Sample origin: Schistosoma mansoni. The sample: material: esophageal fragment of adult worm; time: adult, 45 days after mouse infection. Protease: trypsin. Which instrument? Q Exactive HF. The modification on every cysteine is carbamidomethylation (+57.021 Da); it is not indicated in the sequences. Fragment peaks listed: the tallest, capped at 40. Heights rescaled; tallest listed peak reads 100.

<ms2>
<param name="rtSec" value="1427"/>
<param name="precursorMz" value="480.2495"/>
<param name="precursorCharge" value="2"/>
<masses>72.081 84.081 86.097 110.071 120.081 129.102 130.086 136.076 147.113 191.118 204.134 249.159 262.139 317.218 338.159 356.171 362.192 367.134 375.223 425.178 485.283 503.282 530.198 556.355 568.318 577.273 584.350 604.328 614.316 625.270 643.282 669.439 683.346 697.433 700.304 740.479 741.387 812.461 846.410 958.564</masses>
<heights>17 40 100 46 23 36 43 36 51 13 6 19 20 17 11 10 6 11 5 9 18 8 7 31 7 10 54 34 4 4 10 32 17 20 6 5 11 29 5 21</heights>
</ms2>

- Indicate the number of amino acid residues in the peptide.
  The peptide has 9 residues.

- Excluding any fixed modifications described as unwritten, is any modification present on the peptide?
  The answer is no.

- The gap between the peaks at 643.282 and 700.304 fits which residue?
  Gap: 57.022 | Match: glycine (G) | Residue mass: 57.021

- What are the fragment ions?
  147.113: y1
317.218: y3
503.282: y5
604.328: y6
741.387: y7
356.171: b3
643.282: b6
700.304: b7
129.102: y1-H2O
130.086: y1-NH3
362.192: y7-H2O^2+
338.159: b3-H2O
625.270: b6-H2O
191.118: a2
425.178: internal-HTAD
84.081: imm. K-NH3
86.097: imm. L/I
110.071: imm. H
120.081: imm. F

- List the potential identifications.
  AFHTADGIK, 99%
Likely also present: RVTGAVLDK [z=2] - y2 262.139, y3 375.223, b5 485.283, b6 584.350, b7 697.433, b8 812.461